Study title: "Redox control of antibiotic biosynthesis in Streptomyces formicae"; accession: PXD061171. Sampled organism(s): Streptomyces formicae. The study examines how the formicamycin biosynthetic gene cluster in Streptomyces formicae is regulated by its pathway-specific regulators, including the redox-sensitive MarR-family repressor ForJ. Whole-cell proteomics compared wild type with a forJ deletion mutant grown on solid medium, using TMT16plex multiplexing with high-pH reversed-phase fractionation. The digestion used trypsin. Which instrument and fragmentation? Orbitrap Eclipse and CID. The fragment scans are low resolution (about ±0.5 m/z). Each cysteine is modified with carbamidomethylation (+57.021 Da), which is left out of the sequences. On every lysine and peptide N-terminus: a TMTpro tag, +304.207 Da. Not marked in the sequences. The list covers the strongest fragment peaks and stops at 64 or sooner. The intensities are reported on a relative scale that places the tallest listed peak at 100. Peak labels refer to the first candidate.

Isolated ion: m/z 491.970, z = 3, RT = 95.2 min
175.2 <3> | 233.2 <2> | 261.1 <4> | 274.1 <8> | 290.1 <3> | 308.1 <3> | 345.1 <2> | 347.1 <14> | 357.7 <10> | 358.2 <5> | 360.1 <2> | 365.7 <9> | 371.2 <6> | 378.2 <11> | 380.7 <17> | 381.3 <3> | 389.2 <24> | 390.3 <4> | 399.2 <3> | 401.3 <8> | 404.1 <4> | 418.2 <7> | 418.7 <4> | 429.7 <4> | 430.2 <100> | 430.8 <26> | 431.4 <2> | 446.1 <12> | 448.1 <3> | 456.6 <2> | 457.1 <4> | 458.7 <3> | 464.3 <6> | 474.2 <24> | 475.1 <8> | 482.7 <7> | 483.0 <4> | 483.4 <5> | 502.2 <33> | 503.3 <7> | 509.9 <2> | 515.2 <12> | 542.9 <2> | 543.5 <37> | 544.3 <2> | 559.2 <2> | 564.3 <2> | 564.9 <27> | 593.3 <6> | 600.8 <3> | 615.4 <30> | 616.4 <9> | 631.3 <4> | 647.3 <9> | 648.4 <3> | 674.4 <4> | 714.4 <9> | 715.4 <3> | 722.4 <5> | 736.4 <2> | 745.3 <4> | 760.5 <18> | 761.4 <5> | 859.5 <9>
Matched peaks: 175.2 -> y1; 274.1 -> y2; 357.7 -> y6(2+); 371.2 -> y3-H2O; 380.7 -> b5(2+); 389.2 -> y3; 390.3 -> y3 iso1; 430.2 -> b6(2+); 502.2 -> y4; 503.3 -> y4 iso1; 543.5 -> b8(2+); 600.8 -> b9(2+); 615.4 -> y5; 616.4 -> y5 iso1; 647.3 -> b4; 648.4 -> b4 iso1; 714.4 -> y6; 715.4 -> y6 iso1; 760.5 -> b5; 761.4 -> b5 iso1; 859.5 -> b6
Interpretation: GDIGLVLLDVR [0.99]
Modifications: only the fixed ones
Chemical formula: C60[13C]7H117N15[15N]2O19
Calculated monoisotopic mass: 1472.8887 Da
Matched intensity: 57%
Bond coverage: 7 of 10